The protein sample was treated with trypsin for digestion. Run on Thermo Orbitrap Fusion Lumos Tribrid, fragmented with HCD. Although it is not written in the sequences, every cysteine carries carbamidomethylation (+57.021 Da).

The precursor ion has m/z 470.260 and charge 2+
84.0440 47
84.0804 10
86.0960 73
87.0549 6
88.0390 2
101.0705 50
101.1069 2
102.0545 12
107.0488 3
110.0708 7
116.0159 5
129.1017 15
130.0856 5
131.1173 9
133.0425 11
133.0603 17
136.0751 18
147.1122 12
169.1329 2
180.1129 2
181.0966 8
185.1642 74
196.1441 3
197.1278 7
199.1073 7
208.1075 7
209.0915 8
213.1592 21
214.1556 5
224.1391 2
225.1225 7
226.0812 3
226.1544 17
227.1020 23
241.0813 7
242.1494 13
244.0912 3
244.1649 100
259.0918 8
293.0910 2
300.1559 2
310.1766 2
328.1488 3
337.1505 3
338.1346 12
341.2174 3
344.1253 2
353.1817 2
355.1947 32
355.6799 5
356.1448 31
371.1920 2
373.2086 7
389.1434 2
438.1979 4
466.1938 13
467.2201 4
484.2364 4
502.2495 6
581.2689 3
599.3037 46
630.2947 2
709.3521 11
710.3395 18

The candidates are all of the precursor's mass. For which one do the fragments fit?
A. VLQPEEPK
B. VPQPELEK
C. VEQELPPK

A.

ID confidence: 0.99
Peak assignments: y2 244.1649; a2 185.1642; Imm-L/I 86.0960; Imm-Q 101.0705; Imm-E-H2O 84.0440; y5 599.3037; y3-H2O 355.1947; int. PEE 356.1448; int. PE 227.1020; b2 213.1592; y6-NH3 710.3395; y2-H2O 226.1544; y1-H2O 129.1017; int. LQ 242.1494; y1 147.1122; int. PEE-H2O 338.1346; Imm-E 102.0545; y6-H2O 709.3521; Imm-K-NH3 84.0804; int. PE-H2O 209.0915; int. EE 259.0918; y3 373.2086; int. PE-CO 199.1073; int. EE-H2O 241.0813; y4 502.2495; int. LQ-CO 214.1556; y1-NH3 130.0856; y4-H2O 484.2364; b3 341.2174; y5++ 300.1559; Imm-K 101.1069